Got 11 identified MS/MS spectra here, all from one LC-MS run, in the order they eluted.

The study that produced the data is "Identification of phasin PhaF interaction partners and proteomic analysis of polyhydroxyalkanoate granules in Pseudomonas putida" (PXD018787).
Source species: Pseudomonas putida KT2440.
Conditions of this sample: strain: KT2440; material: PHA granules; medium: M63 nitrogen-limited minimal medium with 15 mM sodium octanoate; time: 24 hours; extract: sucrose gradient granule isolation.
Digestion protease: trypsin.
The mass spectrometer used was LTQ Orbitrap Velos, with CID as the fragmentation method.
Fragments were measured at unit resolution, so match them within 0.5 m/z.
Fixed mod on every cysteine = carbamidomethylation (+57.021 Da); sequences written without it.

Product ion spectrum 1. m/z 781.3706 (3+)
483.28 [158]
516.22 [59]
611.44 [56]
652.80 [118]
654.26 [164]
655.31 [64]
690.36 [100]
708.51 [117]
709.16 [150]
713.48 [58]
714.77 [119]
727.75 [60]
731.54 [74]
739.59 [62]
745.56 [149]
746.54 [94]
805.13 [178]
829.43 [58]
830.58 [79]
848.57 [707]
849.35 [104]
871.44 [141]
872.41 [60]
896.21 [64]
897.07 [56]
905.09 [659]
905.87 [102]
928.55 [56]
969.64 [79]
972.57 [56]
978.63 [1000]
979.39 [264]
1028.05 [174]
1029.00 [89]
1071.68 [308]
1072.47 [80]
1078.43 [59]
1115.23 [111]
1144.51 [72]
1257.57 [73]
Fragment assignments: b5-H2O = 516.22; y16³⁺ = 652.80; y5 = 654.26; y5 13C = 655.31; y18³⁺ = 714.77; y13²⁺ = 805.13; y14²⁺ = 848.57; y15²⁺ = 905.09; y16-H2O²⁺ = 969.64; y16²⁺ = 978.63; y17²⁺ = 1028.05; y18²⁺ = 1071.68; y19²⁺ = 1115.23
Candidate: LSSVFLSSTNHEEEQPCHLK (confidence 90%)
Molecular formula: C100H156N28O35S; Intensity explained: 60%; Organism: Pseudomonas putida

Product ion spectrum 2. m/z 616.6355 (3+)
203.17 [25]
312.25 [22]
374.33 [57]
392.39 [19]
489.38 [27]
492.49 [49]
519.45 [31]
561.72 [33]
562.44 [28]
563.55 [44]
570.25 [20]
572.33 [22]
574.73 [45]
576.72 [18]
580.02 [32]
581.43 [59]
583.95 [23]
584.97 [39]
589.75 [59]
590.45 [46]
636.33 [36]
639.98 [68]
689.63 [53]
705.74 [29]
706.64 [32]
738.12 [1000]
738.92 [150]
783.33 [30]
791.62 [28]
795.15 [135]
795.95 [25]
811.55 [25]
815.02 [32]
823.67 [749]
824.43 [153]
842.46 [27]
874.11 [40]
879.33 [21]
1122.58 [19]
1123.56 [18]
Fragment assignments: b2 = 203.17; y4 = 489.38; b6 = 570.25; y5 = 636.33; y10²⁺ = 639.98; y11²⁺ = 689.63; y12²⁺ or b13²⁺ = 738.12; y6 = 783.33; y13²⁺ = 795.15; y14²⁺ or b8 = 823.67; y15²⁺ = 874.11; y9 = 1122.58
Candidate: TTGNPVRPELFM(ox)DAQR (confidence 99%)
Molecular formula: C78H126N24O26S; Intensity explained: 65%; Organism: Pseudomonas putida

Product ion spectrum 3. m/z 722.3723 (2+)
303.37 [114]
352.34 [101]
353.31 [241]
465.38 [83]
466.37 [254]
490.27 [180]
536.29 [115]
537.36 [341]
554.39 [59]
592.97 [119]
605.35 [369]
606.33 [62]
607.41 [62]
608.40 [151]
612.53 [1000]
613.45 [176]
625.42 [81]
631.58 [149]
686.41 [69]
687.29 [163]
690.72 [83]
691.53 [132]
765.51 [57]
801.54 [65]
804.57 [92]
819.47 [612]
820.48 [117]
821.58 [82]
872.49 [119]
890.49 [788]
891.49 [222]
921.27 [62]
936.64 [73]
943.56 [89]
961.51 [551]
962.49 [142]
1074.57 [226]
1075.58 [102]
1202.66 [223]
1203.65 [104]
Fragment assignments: b3-H2O = 352.34; b3-NH3 = 353.31; b4-H2O = 465.38; b4-NH3 = 466.37; y4 = 490.27; b5-H2O = 536.29; b5-NH3 = 537.36; b5 = 554.39; y11-H2O²⁺ = 592.97; y5 = 605.35; y5 13C = 606.33; b6-NH3 = 608.40; b6 = 625.42; y7-H2O = 801.54; y7 = 819.47; y7 13C = 820.48; y8-H2O = 872.49; y8 = 890.49; y8 13C = 891.49; b9-H2O = 936.64; y9-H2O = 943.56; y9 = 961.51; y9 13C = 962.49; y10 = 1074.57; y10 13C = 1075.58; y11 = 1202.66; y11 13C = 1203.65
Candidate: QIQLAATLDEEGR (confidence 99%)
Molecular formula: C60H102N18O23; Intensity explained: 71%; Organism: Pseudomonas putida

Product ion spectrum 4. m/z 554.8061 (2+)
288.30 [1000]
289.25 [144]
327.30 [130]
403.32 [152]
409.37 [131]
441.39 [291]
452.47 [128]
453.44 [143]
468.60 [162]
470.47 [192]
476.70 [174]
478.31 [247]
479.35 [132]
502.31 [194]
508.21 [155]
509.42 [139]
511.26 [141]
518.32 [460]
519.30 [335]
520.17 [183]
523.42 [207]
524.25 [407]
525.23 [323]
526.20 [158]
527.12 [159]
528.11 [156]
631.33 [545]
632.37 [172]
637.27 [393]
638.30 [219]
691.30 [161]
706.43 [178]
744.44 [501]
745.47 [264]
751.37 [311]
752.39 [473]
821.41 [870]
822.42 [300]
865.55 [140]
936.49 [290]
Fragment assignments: y2 = 288.30; y3 = 403.32; y7²⁺ = 441.39; y8²⁺ = 476.70; b5 = 478.31; y4 = 518.32; y5 = 631.33; y5 13C = 632.37; b7 = 706.43; y6 = 744.44; y6 13C = 745.47; b8 = 821.41; b8 13C = 822.42
Candidate: GVAHLLDDLR (confidence 99%)
Molecular formula: C48H81N15O15; Intensity explained: 47%; Organism: Pseudomonas putida

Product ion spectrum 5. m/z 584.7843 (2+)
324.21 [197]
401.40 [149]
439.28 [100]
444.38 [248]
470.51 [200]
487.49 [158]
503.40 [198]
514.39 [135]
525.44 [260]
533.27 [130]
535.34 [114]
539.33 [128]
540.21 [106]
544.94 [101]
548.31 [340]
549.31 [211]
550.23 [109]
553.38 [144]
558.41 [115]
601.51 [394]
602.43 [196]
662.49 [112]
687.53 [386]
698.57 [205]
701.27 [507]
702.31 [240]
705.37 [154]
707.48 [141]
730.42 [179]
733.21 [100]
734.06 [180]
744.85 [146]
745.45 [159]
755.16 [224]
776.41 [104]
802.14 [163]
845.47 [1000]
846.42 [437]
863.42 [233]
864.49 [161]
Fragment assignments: b2 = 324.21; y3 = 401.40; b3 = 439.28; y8²⁺ = 503.40; y4 = 514.39; y5 = 601.51; y5 13C = 602.43; y6 = 730.42; y7 = 845.47; y7 13C = 846.42; b7-H2O = 863.42; b7-H2O 13C = 864.49
Candidate: YCDESLLLR (confidence 99%)
Molecular formula: C50H81N13O17S; Intensity explained: 39%; Organism: Pseudomonas putida

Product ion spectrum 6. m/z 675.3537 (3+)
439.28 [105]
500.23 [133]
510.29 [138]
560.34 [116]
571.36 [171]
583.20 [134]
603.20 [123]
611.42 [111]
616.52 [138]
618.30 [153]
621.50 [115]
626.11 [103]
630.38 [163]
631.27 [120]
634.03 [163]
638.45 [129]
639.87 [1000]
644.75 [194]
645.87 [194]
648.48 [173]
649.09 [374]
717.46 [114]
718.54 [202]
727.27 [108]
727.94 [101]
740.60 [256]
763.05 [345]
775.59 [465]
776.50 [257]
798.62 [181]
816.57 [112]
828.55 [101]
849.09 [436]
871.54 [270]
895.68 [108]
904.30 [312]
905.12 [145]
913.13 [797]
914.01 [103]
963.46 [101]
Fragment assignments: b5 or y4 = 500.23; y5 or b6 = 571.36; y11²⁺ = 621.50; y14²⁺ or b15²⁺ = 763.05; y7 = 775.59; y7 13C = 776.50; y15²⁺ = 798.62; y16²⁺ = 849.09; y8-NH3 = 871.54; y17²⁺ = 913.13
Candidate: AQQTAALVHDTLGFAEPVR (confidence 99%)
Molecular formula: C89H142N26O28; Intensity explained: 37%; Organism: Pseudomonas putida

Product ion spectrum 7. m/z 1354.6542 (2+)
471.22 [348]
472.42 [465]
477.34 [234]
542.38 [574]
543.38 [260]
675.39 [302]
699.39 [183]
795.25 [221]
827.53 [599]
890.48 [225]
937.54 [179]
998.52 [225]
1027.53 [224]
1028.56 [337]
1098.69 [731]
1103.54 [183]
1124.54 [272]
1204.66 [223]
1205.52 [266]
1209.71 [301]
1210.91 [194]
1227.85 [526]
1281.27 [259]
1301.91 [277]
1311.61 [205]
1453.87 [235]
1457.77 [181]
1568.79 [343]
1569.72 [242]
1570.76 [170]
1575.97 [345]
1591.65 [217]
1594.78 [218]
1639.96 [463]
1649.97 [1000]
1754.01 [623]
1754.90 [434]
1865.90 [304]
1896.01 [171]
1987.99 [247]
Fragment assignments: y5 = 471.22; y6 = 542.38; y6 13C = 543.38; y8 = 827.53; b8-H2O = 937.54; y10 = 1027.53; y11 = 1098.69; y12-NH3 = 1209.71; y12-NH3 13C = 1210.91; y14 = 1453.87; y15 = 1568.79; y15 13C = 1569.72; y16 = 1639.96; y17 = 1754.01; y17 13C = 1754.90; y19 = 1987.99
Candidate: LTDEVYSFNADNLQAEAWVAGLGPK (confidence 90%)
Molecular formula: C122H182N30O40; Intensity explained: 46%; Organism: Pseudomonas putida

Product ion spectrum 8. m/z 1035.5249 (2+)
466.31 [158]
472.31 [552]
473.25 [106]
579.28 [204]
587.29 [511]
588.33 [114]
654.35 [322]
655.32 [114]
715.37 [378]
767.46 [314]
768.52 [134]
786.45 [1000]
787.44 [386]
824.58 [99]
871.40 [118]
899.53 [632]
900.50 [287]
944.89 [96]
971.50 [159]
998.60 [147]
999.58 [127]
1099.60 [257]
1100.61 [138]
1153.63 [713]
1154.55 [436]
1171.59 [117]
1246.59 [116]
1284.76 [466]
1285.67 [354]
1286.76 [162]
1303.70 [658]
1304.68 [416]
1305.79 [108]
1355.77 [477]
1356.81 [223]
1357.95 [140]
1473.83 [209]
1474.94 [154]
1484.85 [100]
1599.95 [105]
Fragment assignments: b5-H2O = 466.31; y4 = 472.31; y4 13C = 473.25; b6-H2O = 579.28; y5 = 587.29; y5 13C = 588.33; b7 = 654.35; b7 13C = 655.32; y6 = 715.37; b8 = 767.46; b8 13C = 768.52; y7 = 786.45; y7 13C = 787.44; b9 = 824.58; y8 = 899.53; y8 13C = 900.50; y18²⁺ = 944.89; b10 = 971.50; y9 = 998.60; y10 = 1099.60; y10 13C = 1100.61; b12-H2O = 1153.63; b12-H2O 13C = 1154.55; b12 = 1171.59; y11 = 1246.59; b13 = 1284.76; b13 13C = 1285.67; y12 = 1303.70; y12 13C = 1304.68; b14 = 1355.77; b14 13C = 1356.81; y14 = 1473.83; y14 13C = 1474.94
Candidate: (pyro)-QAAETLGIGFTVLAQDPAER (confidence 99%)
Molecular formula: C91H144N24O31; Intensity explained: 92%; Organism: Pseudomonas putida

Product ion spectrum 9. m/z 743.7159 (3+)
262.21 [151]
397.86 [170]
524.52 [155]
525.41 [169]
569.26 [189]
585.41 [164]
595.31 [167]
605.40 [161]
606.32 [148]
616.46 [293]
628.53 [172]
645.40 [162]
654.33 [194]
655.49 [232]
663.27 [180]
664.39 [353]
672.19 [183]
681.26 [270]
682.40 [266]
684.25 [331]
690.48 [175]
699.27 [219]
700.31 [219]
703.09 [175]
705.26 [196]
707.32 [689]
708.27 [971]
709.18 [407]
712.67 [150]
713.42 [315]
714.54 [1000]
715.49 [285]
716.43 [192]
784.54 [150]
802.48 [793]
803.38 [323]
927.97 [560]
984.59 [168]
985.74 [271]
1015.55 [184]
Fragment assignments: y2 = 262.21; b6 = 605.40; y5 = 616.46; y13²⁺ = 707.32; b15²⁺ = 714.54; y15²⁺ or y7-H2O = 784.54; y7 = 802.48; y7 13C = 803.38; b19²⁺ or y19²⁺ = 927.97; y9 = 1015.55
Candidate: FDLGTAGGPEGVLNVADQLIDK (confidence 90%)
Molecular formula: C98H157N25O34; Intensity explained: 37%; Organism: Pseudomonas putida

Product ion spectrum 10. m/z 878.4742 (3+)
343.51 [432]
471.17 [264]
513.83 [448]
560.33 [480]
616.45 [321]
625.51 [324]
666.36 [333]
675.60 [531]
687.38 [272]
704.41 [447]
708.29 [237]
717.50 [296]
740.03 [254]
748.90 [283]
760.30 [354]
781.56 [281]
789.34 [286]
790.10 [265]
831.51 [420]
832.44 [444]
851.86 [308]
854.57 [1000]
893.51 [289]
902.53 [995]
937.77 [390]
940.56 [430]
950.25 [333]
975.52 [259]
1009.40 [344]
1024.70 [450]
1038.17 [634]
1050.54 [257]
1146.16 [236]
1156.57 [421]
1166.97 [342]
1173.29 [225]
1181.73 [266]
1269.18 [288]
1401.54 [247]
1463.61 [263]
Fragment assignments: b5 = 560.33; y13²⁺ = 675.60; b7 = 760.30; y16²⁺ = 789.34; b8 = 831.51; y8 = 854.57; y19²⁺ = 937.77; y10 = 1024.70; b23²⁺ = 1146.16; b11 = 1156.57; b24²⁺ = 1181.73
Candidate: DFIALAEAPEVAGPEVGLPLTLSAPR (confidence 90%)
Molecular formula: C120H193N29O37; Intensity explained: 32%; Organism: Pseudomonas putida

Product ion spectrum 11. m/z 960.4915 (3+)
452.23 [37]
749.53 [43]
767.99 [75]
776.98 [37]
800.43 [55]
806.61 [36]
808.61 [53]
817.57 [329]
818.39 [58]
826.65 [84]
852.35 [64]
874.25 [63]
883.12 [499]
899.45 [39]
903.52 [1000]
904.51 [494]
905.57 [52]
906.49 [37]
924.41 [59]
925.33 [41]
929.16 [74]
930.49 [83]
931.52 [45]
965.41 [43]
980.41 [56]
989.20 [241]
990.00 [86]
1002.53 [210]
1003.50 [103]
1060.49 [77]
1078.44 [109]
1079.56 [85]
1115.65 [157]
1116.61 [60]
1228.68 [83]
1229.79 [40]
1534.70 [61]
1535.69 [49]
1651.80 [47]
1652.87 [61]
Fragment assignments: y9²⁺ = 452.23; y7 = 749.53; b16-H2O²⁺ = 767.99; b16²⁺ = 776.98; b17-H2O²⁺ = 817.57; b17²⁺ = 826.65; b9 = 852.35; b18²⁺ = 883.12; y9 = 903.52; y9 13C = 904.51; b19-H2O²⁺ = 930.49; b10 = 965.41; b20²⁺ = 989.20; y10 = 1002.53; y10 13C = 1003.50; b11-H2O = 1060.49; b11 = 1078.44; b11 13C = 1079.56; y11 = 1115.65; y11 13C = 1116.61; y12 = 1228.68; y12 13C = 1229.79; b16-H2O = 1534.70; b16-H2O 13C = 1535.69; b17 = 1651.80
Candidate: SGSADDATFLLSNADSVIIVPGYGLAVAR (confidence 90%)
Molecular formula: C127H203N33O43; Intensity explained: 83%; Organism: Pseudomonas putida